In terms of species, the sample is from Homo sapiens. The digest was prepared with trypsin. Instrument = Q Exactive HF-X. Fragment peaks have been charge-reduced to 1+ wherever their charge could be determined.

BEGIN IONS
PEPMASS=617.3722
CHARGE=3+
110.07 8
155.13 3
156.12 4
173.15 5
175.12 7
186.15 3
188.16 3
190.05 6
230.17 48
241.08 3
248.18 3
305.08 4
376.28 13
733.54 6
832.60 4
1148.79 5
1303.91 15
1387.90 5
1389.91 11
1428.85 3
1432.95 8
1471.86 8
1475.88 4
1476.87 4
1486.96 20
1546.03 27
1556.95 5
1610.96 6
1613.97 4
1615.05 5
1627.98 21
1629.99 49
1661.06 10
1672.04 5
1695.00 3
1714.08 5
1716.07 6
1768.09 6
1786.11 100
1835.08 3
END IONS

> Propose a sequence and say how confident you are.
(ac)-M(ox)DLENK(tmt)VK(tmt)K(tmt)
Certainty: almost certain, 99%

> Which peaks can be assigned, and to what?
  376.28 y1+
  733.54 y2+
  832.60 y3+
  1303.91 y5+
  1432.95 y6+
  1546.03 y7+
  1661.06 y8+
  190.05 b1+
  305.08 b2+
  241.08 b2-CH4SO+
  230.17 whole tag

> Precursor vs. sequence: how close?
The theoretical m/z is 617.3723, which gives an error of -0.2 ppm.

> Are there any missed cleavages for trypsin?
Yes; the enzyme missed 2, after K6 and K8.